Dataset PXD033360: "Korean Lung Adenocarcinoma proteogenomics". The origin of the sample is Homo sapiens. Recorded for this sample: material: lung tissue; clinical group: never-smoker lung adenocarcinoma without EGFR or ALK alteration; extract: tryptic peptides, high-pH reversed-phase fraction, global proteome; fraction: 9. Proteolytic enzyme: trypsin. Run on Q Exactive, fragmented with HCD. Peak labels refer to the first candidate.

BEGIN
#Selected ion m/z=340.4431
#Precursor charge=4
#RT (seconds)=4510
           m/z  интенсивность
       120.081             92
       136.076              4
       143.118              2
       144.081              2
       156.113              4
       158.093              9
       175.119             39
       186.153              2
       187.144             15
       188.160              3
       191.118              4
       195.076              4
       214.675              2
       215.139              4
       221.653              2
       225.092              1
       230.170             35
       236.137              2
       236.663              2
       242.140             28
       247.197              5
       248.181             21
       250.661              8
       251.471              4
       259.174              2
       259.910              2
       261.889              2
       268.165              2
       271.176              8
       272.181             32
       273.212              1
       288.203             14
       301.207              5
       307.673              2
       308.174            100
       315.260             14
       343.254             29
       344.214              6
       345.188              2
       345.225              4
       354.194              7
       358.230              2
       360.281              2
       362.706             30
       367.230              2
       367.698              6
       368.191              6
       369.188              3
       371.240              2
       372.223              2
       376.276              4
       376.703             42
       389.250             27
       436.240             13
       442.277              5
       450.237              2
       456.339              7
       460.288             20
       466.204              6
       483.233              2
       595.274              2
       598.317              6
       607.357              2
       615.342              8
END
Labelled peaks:
mz,ion
175.119,y1 +R
288.203,y2 +I
389.250,y3 +T
460.288,y4 +A
607.357,y5 +F
344.214,b1 +(+229.16)-N
250.661,b2++ +R
615.342,b3 +D
308.174,b3++
376.703,b4++ +H
251.471,b4+++
450.237,b5++ +F
158.093,y1-NH3
271.176,y2-NH3
371.240,y3-H2O
372.223,y3-NH3
442.277,y4-H2O
598.317,b3-NH3
367.698,b4-H2O++
368.191,b4-NH3++
187.144,internal-TI-CO
215.139,internal-TI
120.081,immonium F
230.170,cleaved tag
Candidate: (+229.16)-NRDHFATIR
Assignment confidence: confident, 99%
Formula: C56[13C]4H96N19[15N]O16
Precursor error: +1.1 ppm
Backbone bonds with an ion: 8 of 8
Taxon: Homo sapiens
Stretches of unproven order: none